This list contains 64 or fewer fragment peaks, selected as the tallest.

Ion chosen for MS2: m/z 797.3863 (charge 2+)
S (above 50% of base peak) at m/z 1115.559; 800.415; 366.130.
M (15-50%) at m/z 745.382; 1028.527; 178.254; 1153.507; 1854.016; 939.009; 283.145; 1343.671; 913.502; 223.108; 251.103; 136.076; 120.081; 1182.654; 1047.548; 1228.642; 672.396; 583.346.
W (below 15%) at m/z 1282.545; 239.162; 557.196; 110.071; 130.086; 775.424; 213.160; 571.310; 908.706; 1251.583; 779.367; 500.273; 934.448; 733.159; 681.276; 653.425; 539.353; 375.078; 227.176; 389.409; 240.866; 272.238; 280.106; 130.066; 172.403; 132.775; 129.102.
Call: SYDLSDITQADLSR[+10.0083]
Reliability: almost certain, 99%
Close rivals: none close
Mods: a heavy SILAC label on R14
Elemental formula: C60[13C]6H106N14[15N]4O27
Theoretical neutral mass: 1592.7557 Da
Protein match: Leucine-rich repeat and calponin homology domain-containing protein 4 (LRCH4, O75427)
Taxon: Homo sapiens
Neutral mass: 1592.758 Da
Stretches of unproven order: S1-Y2, T8-Q9, D11-R14
Peak labels:
136.076,Imm-Y
223.108,a2
251.103,b2
366.130,b3
500.273,y4
571.310,y5
681.276,b6
800.415,y7
913.502,y8
1028.527,y9
1115.559,y10
1228.642,y11
1343.671,y12

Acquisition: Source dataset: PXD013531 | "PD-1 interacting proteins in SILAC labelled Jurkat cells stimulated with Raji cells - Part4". The origin of the sample is Homo sapiens. The study identifies proteins that interact with PD-1 in Jurkat T cells expressing Twin-Strep-tagged PD-1 after contact with SILAC heavy-labelled Raji B cells, expressing or lacking PD-L1, that present the superantigen SEE. Cells were analysed before stimulation and after 2 min of stimulation, in three independent replicates. Digestion: trypsin. The instrument used was Orbitrap Fusion Lumos. Peaks come from MaxQuant's processed lists, in which most multiply charged fragments are given as 1+.